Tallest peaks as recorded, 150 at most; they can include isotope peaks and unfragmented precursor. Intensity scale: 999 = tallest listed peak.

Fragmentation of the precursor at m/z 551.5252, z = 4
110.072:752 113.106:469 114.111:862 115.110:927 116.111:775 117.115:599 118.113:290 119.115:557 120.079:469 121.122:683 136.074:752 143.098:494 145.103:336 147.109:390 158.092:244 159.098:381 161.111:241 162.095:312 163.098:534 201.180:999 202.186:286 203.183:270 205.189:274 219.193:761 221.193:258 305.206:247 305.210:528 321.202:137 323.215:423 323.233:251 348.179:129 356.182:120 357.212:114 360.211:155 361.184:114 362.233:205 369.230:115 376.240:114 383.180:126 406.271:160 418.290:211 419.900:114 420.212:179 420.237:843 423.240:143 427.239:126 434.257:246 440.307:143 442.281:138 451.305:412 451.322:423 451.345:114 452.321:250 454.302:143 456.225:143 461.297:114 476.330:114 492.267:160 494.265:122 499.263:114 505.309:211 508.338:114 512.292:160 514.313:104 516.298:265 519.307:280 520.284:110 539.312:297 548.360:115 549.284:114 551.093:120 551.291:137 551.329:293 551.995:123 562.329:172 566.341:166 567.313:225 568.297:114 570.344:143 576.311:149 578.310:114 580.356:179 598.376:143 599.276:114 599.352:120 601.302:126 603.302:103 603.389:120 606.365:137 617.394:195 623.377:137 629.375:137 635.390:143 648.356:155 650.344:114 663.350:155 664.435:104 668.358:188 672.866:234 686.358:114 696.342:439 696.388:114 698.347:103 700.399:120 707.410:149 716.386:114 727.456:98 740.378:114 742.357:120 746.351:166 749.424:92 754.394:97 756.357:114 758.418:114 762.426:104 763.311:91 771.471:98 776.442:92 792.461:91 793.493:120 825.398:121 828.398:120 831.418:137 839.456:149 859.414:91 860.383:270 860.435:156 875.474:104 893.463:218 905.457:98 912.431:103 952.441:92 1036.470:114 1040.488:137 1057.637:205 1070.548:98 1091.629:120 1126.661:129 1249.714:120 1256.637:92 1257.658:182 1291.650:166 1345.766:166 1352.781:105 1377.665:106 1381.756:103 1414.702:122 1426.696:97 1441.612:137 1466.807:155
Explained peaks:
immonium H: 110.07
reporter: 113.11
reporter: 114.11
reporter: 115.11
reporter: 116.11
reporter: 117.12
reporter: 118.11
reporter: 119.12
reporter: 121.12
immonium Y: 136.07
y8^3: 419.90
b1: 420.24
y1: 451.32
y1+i: 452.32
y6^2: 516.30
a2: 539.31
b2: 567.31
y3: 664.44
a3: 668.36
y9^2: 672.87
b3: 696.34
y10^2: 754.39
y4: 793.49
a4: 831.42
b4: 859.41
Candidate peptides:
1) [iTRAQ8plex]-DFEYSPETHEGRK[iTRAQ8plex] (confidence 99%)
Mods: an iTRAQ 8-plex tag on the N-terminus and an iTRAQ 8-plex tag on K13
Calculated monoisotopic mass: 2202.1167 Da
Precursor error: -20.4 ppm
Explained intensity: 32%
Bonds covered: 9 of 12
Measured neutral mass: 2202.072 Da
Order not shown by the fragments: P6-E7, T8-H9, G11-R12

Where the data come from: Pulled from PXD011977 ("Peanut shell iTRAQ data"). organism=Arachis hypogaea. Experimental condition: run type: fraction series; material: shell; extract: high-pH reversed-phase peptide fraction; itraq channels: mixed treatment conditions. The peptides come from proteins digested with trypsin. MS instrument: TripleTOF 5600.